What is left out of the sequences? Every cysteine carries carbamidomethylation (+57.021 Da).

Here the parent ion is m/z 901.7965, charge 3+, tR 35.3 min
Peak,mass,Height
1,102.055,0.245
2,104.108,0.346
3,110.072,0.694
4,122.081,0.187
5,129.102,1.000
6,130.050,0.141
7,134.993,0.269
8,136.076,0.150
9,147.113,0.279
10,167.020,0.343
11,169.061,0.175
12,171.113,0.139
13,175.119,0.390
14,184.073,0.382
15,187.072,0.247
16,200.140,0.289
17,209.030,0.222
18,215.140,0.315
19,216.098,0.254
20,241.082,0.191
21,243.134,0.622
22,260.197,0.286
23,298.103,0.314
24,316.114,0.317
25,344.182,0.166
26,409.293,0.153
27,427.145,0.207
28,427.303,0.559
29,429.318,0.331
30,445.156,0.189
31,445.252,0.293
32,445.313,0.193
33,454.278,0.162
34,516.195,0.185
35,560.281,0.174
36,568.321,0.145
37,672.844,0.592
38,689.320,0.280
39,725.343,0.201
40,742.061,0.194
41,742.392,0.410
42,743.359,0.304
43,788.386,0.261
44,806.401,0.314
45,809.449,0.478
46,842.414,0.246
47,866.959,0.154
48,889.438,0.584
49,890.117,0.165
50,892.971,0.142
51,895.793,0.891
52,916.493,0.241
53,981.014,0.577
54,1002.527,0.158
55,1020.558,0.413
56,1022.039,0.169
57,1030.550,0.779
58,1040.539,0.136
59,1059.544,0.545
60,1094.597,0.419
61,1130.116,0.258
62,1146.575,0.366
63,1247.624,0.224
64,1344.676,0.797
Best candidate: EGEEAKVEVDLVNRDPNQLNGHLK
Estimated confidence: high
Other contenders: n/a
PTMs: none
Formula: C114H187N35O41
Error: +2.0 ppm
Intensity explained: 45%
Bonds covered: 13 of 23
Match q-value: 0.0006
Measured neutral mass: 2702.368 Da
Order not fixed by the main ion series: E1-G2, D10-D15, P16-L19, G21-H22
What each peak is: 102.055: a1, 110.072: immonium H, 129.102: y1-H2O, 147.113: y1, 169.061: b2-H2O, 187.072: b2, 200.140: int AK, 260.197: y2, 298.103: b3-H2O, 316.114: b3, 427.145: b4-H2O, 445.156: b4, 454.278: y4, 516.195: b5, 568.321: y5, 725.343: b7-H2O, 743.359: b7, 842.414: b15^2, 866.959: y15^2, 895.793: precursor-H2O^3, 916.493: y16^2, 981.014: y17^2, 1020.558: y9, 1022.039: y18-NH3^2, 1030.550: y18^2, 1094.597: y19^2, 1130.116: y20^2
Likely interfering peptide: LETNPTSGLTVEDAAQR [z=2] - 175.119: y1, 243.134: b2, 344.182: b3, 445.252: y4, 560.281: y5, 689.320: y6, 788.386: y7, 889.438: y8, 1002.527: y9, 1059.544: y10, 1146.575: y11, 1247.624: y12, 1344.676: y13

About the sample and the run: Origin (species): Macrostomum lignano. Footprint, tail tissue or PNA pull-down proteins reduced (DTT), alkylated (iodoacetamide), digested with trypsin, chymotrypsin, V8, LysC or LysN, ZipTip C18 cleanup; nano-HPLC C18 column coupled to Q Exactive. The sample: strain: DV1. Proteins were proteolysed with trypsin. Run on Q Exactive, fragmented with HCD.